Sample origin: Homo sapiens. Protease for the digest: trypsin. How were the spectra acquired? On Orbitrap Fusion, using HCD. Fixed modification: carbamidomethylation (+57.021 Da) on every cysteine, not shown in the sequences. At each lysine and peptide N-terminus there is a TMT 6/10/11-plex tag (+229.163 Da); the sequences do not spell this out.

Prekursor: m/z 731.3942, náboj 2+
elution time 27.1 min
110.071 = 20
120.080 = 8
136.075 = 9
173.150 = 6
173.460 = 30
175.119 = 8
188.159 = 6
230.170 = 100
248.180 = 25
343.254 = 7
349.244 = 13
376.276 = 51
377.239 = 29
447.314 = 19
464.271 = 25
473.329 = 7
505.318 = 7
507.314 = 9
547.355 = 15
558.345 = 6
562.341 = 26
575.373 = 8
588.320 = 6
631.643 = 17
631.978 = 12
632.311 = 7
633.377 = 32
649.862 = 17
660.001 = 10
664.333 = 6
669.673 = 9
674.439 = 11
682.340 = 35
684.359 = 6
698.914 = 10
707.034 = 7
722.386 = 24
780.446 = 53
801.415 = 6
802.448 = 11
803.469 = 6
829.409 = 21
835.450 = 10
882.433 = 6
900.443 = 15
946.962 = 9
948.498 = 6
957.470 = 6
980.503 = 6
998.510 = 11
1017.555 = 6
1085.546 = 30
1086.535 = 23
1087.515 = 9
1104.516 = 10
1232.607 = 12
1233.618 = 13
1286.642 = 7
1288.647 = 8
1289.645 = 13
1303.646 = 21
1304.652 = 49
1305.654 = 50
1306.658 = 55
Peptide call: FSAM(ox)FQEK, 99%
Formula: C61[13C]8H106N12[15N]2O18S; Error: -0.1 ppm; Intensity explained: 42%; Cleavages seen: 6 of 7; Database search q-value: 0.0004; Source protein: Apoptosis-stimulating of p53 protein 1 (PPP1R13B, Q96KQ4); Protein's organism: Homo sapiens; Precursor neutral mass: 1460.774 Da; Order not fixed by the main ion series: A3-M4
Assigned peaks: 120.080 (Imm-F), 230.170 (cleaved tag), 349.244 (a1), 376.276 (y1), 377.239 (b1), 464.271 (b2), 505.318 (y2), 507.314 (a3), 633.377 (y3), 664.333 (b4-H2O), 682.340 (b4), 722.386 (precursor-H2O²⁺), 780.446 (y4), 801.415 (a5), 829.409 (b5), 957.470 (b6), 980.503 (y6-H2O), 998.510 (y6), 1085.546 (y7)